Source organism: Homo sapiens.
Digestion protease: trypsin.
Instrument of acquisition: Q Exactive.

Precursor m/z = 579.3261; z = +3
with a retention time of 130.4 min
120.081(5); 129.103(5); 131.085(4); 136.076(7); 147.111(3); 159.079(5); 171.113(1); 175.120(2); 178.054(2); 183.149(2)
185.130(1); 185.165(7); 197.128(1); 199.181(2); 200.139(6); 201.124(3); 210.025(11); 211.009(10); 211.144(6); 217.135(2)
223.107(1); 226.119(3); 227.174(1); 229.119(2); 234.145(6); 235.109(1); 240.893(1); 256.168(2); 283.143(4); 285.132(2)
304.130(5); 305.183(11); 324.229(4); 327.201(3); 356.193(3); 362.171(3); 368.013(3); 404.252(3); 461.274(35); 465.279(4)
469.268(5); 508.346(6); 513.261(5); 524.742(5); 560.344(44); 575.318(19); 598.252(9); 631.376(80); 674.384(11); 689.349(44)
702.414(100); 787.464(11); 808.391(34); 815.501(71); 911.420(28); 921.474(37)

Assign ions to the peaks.
| m/z | ion |
|---|---|
| 147.11 | y1 |
| 234.15 | y2 |
| 305.18 | y3 |
| 404.25 | y4 |
| 461.27 | y5 |
| 560.34 | y6 |
| 631.38 | y7 |
| 702.41 | y8 |
| 815.50 | y9 |
| 159.08 | b2 |
| 598.25 | b5 |
| 808.39 | b7 |
| 921.47 | b8 |
| 129.10 | y1-18 |
| 304.13 | b3-18 |
| 171.11 | int. AV |
| 183.15 | int. PL-28 |
| 185.13 | int. LA |
| 199.18 | int. LI-28 |
| 211.14 | int. PL |
| 227.17 | int. LI |
| 256.17 | int. LAA |
| 324.23 | int. PLI |
| 327.20 | int. AVGV |
| 508.35 | int. PLILA |
| 120.08 | immonium F |
| 136.08 | immonium Y |

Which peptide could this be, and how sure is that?
ASYFEPLILAAVGVASK
Confidence: 99%

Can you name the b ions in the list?
b2, b5, b7 and b8.

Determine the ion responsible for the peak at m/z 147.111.
mz=147.111; ion=y1; description=the last residue (K), charge 1+

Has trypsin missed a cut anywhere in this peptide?
The peptide contains none.